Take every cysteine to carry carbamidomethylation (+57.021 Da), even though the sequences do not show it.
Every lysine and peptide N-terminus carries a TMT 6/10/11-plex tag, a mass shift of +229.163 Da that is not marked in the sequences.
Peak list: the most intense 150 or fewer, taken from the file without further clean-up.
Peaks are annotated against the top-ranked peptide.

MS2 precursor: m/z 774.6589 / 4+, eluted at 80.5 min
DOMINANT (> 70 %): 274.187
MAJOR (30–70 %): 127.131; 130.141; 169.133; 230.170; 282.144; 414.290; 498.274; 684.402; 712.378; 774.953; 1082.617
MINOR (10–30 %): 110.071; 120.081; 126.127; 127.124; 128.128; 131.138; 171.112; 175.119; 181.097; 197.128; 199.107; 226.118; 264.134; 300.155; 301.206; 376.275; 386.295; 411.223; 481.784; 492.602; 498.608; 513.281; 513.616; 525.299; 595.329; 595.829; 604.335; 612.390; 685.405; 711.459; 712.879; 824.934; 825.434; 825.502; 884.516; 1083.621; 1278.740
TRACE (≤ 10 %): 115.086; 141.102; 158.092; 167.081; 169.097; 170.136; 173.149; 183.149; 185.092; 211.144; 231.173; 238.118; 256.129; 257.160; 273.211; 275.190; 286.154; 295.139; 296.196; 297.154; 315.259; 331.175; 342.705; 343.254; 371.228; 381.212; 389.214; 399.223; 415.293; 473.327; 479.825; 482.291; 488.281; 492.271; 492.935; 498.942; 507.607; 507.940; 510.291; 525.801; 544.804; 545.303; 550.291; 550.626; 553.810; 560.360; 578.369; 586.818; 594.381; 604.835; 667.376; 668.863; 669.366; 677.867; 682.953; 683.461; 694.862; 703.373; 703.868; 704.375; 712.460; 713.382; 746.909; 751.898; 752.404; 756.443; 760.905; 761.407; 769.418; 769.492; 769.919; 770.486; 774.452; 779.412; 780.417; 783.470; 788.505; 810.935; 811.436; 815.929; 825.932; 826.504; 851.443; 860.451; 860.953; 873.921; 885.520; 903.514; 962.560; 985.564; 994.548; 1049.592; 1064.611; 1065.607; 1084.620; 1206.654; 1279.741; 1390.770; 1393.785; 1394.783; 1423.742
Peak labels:
175.119	y1 +R
274.187	y2 +V
389.214	y3 +D
488.281	y4 +V
684.402	y6 +PV
342.705	y6 2+
783.470	y7 +V
884.516	y8 +T
985.564	y9 +T
1082.617	y10 +P
1278.740	y12 +PV
301.206	b1 +A
414.290	b2 +I
612.390	b4 +PT
711.459	b5 +V
825.502	b6 +N
962.560	b7 +H
481.784	b7 2+
1049.592	b8 +S
525.299	b8 2+
553.810	b9 2+ +G
604.335	b10 2+ +T
677.867	b11 2+ +F
873.921	b14 2+ +S[Phospho]PQ
158.092	y1-NH3
257.160	y2-NH3
667.376	y6-NH3
1064.611	y10-H2O
594.381	b4-H2O
544.804	b9-H2O 2+
595.329	b10-H2O 2+
668.863	b11-H2O 2+
1423.742	b12-H3PO4
712.378	b12-H3PO4 2+
760.905	b13-H3PO4 2+
824.934	b14-H3PO4 2+
860.451	b15-H3PO4 2+
273.211	a1
386.295	a2
683.461	a5
141.102	internal AP-CO
169.097	internal AP
169.133	internal PV-CO
171.112	internal PT-CO
181.097	internal PT-H2O
183.149	internal IP-CO
197.128	internal PV
199.107	internal PT
211.144	internal IP
226.118	internal PQ
282.144	internal PTT-H2O
296.196	internal VPV
297.154	internal PQA
300.155	internal PTT
399.223	internal VPTT
411.223	internal PVVD
510.291	internal PVVDV
110.071	immonium H
120.081	immonium F
230.170	cleaved tag
126.127	tag reporter
127.124	tag reporter
127.131	tag reporter
128.128	tag reporter
130.141	tag reporter
131.138	tag reporter
170.136	internal PV-CO isotope
231.173	cleaved tag isotope
275.190	y2 isotope
415.293	b2 isotope
525.801	b8 2+ isotope
545.303	b9-H2O 2+ isotope
595.829	b10-H2O 2+ isotope
604.835	b10 2+ isotope
669.366	b11-H2O 2+ isotope
685.405	y6 isotope
712.460	b5 isotope
712.879	b12-H3PO4 2+ isotope
713.382	b12-H3PO4 2+ 2nd isotope
761.407	b13-H3PO4 2+ isotope
825.434	b14-H3PO4 2+ isotope
825.932	b14-H3PO4 2+ 2nd isotope
826.504	b6 isotope
860.953	b15-H3PO4 2+ isotope
885.520	y8 isotope
1065.607	y10-H2O isotope
1083.621	y10 isotope
1084.620	y10 2nd isotope
1279.741	y12 isotope
Call: AIPTVNHSGTFS[Phospho]PQAPVPTTVPVVDVR
Assignment confidence: leaning, 65%
Runners-up: AIPTVNHSGT[Phospho]FSPQAPVPTTVPVVDVR [doubtful, 35%]
These differ only in where the modification sits.
From protein: Serine/threonine-protein kinase N2 (PKN2, Q16513)
Protein's organism: Homo sapiens

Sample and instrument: The sample was taken from Homo sapiens. Proteins were cut into peptides with trypsin. Measured on Q Exactive.